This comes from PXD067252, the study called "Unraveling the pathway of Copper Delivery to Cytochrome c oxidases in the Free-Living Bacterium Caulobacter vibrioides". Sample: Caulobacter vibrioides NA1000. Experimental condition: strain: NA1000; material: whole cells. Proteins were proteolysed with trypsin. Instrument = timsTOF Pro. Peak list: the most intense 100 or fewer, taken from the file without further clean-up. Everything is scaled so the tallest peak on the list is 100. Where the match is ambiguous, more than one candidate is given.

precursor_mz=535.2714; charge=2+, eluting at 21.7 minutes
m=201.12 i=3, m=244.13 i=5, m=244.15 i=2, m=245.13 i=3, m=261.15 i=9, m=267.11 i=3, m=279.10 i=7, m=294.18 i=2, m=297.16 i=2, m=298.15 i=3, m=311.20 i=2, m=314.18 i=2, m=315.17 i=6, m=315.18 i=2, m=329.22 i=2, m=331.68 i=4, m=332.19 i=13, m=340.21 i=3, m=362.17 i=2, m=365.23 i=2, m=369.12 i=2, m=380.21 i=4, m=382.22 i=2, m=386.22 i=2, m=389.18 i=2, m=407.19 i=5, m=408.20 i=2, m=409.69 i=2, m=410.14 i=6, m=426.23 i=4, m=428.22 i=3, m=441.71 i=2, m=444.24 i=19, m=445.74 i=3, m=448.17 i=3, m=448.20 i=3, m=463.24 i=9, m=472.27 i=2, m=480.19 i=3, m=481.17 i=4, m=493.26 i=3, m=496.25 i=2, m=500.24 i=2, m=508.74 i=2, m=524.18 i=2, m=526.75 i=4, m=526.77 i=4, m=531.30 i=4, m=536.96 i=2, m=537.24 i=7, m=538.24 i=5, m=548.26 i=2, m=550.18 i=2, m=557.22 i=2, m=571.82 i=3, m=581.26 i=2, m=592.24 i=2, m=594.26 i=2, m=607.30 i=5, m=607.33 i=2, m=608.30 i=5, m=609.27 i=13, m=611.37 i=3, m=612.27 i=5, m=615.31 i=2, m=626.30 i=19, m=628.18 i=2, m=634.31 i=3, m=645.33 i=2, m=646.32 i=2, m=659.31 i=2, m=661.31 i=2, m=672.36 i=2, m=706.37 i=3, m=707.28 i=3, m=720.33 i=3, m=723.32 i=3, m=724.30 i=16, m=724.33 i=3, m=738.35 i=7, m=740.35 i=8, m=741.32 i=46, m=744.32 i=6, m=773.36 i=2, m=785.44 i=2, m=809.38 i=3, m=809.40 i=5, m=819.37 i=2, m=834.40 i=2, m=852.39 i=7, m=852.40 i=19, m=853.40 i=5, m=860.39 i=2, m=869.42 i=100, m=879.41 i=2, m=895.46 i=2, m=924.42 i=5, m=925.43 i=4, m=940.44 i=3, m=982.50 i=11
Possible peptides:
#1 SLKDYMANK 0.99
Mods: none
Chemical formula: C46H76N12O15S
Source protein: TonB-dependent receptor (CCNA_01021, A0A0H3C6A4)
Protein positions: 491-499
Protein's organism: Caulobacter vibrioides
Measured neutral mass: 1068.528 Da
Peak identities: 261.15 -> y(2)+ +NK, 332.19 -> y(3)+ +A, 463.24 -> y(4)+ +M, 626.30 -> y(5)+ +Y, 741.32 -> y(6)+ +D, 869.42 -> y(7)+ +K, 982.50 -> y(8)+ +L, 201.12 -> b(2)+ +SL, 329.22 -> b(3)+ +K, 444.24 -> b(4)+ +D, 607.30 -> b(5)+ +Y, 738.35 -> b(6)+ +M, 809.38 -> b(7)+ +A, 244.13 -> y(2)-NH3+, 315.17 -> y(3)-NH3+, 609.27 -> y(5)-NH3+, 723.32 -> y(6)-H2O+, 724.30 -> y(6)-NH3+, 852.40 -> y(7)-NH3+, 311.20 -> b(3)-H2O+, 426.23 -> b(4)-H2O+, 720.33 -> b(6)-H2O+, 526.75 -> prec-NH3++, 279.10 -> int(DY), 410.14 -> int(DYM), 480.19 -> int(YMAN), 853.40 -> y(7)-NH3+ 13C